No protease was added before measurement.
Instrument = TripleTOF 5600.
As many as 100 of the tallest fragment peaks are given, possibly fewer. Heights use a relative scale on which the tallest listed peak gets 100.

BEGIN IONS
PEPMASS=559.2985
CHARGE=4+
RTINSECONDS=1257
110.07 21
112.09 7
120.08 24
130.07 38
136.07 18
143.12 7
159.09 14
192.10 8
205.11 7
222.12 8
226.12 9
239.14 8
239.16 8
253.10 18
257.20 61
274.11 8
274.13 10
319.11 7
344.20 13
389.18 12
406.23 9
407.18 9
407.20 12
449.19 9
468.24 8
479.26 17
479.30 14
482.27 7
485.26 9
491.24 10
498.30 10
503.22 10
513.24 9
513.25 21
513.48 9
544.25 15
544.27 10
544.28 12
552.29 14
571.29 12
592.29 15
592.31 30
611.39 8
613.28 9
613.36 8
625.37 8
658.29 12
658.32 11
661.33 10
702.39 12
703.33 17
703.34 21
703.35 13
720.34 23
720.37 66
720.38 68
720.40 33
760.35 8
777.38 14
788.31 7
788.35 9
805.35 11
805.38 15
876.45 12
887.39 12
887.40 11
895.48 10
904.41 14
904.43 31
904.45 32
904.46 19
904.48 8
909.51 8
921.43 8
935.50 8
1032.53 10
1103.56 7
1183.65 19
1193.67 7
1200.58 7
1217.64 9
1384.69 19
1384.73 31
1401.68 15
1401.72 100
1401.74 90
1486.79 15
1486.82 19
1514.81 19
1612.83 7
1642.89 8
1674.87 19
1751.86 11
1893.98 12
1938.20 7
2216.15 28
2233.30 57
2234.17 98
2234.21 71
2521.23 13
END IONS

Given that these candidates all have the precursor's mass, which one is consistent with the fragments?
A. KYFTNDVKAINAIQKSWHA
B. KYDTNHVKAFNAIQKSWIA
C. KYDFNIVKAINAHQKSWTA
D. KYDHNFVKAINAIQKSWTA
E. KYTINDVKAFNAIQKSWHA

D (KYDHNFVKAINAIQKSWTA).

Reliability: secure
Peak identities:
ion	m/z
y5	592.31
y6	720.37
y8	904.48
b3	407.20
b4	544.25
b5	658.29
b6	805.35
b7	904.43
b8	1032.53
b9	1103.56
b9 2+	552.29
b12	1401.72
b13	1514.81
b14	1642.89
y6-NH3	703.34
b3-H2O	389.18
b6-NH3	788.35
b7-NH3	887.40
b12-NH3	1384.69
p	2234.17
QKS internal	344.20
H immonium	110.07
F immonium	120.08
Y immonium	136.07
W immonium	159.09